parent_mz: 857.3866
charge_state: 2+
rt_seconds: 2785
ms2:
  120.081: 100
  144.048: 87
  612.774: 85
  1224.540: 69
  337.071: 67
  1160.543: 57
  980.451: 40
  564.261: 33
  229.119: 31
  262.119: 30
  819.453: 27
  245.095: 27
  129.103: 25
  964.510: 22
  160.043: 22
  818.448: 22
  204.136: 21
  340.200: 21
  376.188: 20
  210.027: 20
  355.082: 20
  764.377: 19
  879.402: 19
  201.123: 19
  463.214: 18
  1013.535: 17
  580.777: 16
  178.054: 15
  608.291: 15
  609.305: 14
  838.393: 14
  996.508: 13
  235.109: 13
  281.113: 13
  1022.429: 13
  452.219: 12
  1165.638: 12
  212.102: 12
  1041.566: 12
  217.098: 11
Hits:
1. LDFNPM[Oxidation]TDSLTGSDGK (prob. 99%)
Modifications: oxidation on M6 | Formula: C71H112N18O29S | Precursor mass error: +1.4 ppm | Backbone bonds with an ion: 9 of 15 | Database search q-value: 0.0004 | Residues the ladder does not order: L1-D2, P5-M6, S9-L10, G12-D14, G15-K16
Explained peaks: y2+ at 204.136, y5+ at 463.214, y6+ at 564.261, y8+ at 764.377, y9+ at 879.402, y10+ at 980.451, y12+ at 1224.540, y12++ at 612.774, b2+ at 229.119, b3+ at 376.188, y1-H2O+ at 129.103, y12-CH4SO+ at 1160.543, y12-CH4SO++ at 580.777, a2+ at 201.123, int NP at 212.102, int PM[Oxidation]-CO at 217.098, int PM[Oxidation] at 245.095, int FN at 262.119, immonium F at 120.081

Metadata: The digest was prepared with trypsin. Note that the data were acquired on Q Exactive with HCD fragmentation.